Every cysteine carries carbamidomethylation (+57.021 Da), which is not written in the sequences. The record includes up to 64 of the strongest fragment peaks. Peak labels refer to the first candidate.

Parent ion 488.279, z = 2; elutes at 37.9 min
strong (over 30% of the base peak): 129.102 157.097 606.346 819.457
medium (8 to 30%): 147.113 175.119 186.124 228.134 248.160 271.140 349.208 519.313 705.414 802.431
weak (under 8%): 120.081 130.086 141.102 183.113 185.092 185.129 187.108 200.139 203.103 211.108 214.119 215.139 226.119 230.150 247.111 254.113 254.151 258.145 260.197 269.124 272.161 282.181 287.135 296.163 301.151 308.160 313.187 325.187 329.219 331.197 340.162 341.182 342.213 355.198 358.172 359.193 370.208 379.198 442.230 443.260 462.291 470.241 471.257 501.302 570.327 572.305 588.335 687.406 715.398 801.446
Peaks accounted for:
a1 129.10
y1-NH3 130.09
y1 147.11
b1 157.10
int TT-H2O 185.09
int NV-CO 186.12
int VS 187.11
int TT 203.10
int NV 214.12
int LT 215.14
y2-H2O 230.15
y2 248.16
b2-NH3 254.11
int GLT-H2O 254.15
int SGL 258.15
b2 271.14
int GLT 272.16
int NVS 301.15
y3-H2O 331.20
a3 342.21
y3 349.21
int NVSG 358.17
int SGLT 359.19
b3 370.21
y4 462.29
y5-H2O 501.30
y5 519.31
y6-H2O 588.34
y6 606.35
y7-H2O 687.41
y7 705.41
y8-H2O 801.45
y8-NH3 802.43
y8 819.46
Ranked matches:
* [+43.0058]-INVSGLTTK	99%
Monoisotopic mass: 974.5397 Da | Intensity explained: 80% | Taxon: Homo sapiens | Observed mass: 974.543 Da

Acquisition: Organism(s): Homo sapiens. The enzyme used for digestion was trypsin. Precursors were fragmented using HCD.